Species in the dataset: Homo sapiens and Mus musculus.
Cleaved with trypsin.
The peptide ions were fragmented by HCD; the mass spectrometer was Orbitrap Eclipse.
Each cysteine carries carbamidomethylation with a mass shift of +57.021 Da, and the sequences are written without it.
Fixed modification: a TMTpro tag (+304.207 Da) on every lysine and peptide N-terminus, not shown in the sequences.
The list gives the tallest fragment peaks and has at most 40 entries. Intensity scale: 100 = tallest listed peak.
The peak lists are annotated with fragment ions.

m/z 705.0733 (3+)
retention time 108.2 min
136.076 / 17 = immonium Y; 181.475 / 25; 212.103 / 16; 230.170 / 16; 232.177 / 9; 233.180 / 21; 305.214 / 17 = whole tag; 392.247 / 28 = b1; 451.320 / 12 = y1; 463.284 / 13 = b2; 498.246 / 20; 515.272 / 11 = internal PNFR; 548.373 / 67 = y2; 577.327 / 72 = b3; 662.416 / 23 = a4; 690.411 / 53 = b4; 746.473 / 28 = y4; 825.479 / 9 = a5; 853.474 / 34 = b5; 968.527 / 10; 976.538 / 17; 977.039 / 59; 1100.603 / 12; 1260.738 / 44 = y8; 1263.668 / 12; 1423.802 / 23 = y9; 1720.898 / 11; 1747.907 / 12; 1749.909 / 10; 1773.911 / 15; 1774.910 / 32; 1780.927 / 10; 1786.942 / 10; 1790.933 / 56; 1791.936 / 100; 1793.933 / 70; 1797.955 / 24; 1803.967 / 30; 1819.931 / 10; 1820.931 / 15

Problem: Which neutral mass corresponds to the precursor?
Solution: First m/z − 1.00728, then × 3: 2112.198 Da.

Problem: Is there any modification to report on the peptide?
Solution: No, none to report.

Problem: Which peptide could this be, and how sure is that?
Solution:
- SANIYPNFRPTPK, 0.99

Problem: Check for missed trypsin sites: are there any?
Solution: It has none.

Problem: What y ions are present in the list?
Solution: y1, y2, y4, y8 and y9.